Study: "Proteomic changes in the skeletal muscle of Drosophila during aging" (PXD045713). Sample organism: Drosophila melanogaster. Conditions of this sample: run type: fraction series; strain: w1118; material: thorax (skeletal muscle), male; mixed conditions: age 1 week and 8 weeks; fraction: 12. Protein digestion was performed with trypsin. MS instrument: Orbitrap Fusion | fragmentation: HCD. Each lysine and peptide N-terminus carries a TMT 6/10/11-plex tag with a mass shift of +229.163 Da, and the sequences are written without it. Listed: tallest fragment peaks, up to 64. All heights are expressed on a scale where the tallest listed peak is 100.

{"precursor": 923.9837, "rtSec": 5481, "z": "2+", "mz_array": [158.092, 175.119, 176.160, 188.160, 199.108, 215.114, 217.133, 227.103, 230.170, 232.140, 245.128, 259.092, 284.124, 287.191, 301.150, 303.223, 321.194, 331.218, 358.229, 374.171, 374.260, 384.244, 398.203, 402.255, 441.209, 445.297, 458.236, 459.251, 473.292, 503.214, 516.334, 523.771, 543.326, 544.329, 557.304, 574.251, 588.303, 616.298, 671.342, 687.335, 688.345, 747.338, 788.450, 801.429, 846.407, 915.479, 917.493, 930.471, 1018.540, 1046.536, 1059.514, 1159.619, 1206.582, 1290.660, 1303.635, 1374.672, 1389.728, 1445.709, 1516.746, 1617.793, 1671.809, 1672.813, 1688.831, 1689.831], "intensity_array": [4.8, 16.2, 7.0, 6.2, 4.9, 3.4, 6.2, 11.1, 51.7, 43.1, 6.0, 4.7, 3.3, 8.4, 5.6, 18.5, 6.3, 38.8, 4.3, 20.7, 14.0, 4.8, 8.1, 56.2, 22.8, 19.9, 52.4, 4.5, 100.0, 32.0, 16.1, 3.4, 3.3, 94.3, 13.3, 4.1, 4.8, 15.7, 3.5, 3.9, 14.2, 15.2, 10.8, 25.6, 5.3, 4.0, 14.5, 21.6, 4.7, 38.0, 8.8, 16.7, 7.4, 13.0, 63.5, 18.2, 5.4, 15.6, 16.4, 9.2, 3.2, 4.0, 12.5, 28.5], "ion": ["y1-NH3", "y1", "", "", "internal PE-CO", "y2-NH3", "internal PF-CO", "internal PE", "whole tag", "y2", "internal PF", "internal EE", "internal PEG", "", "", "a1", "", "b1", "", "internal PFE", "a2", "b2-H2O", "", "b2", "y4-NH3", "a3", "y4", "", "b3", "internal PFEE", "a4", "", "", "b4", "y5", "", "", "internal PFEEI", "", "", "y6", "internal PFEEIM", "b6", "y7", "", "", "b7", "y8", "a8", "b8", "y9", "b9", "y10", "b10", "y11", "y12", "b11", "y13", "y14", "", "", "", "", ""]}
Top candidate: TAAAPFEEIMVPEGR
P(correct): 0.99
PTMs: only the fixed ones | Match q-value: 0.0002 | Protein match: Crossveinless d (cv-d, Q9VF24) | Location: 909-923 | Observed mass: 1845.953 Da | Order taken from the database: P12-E13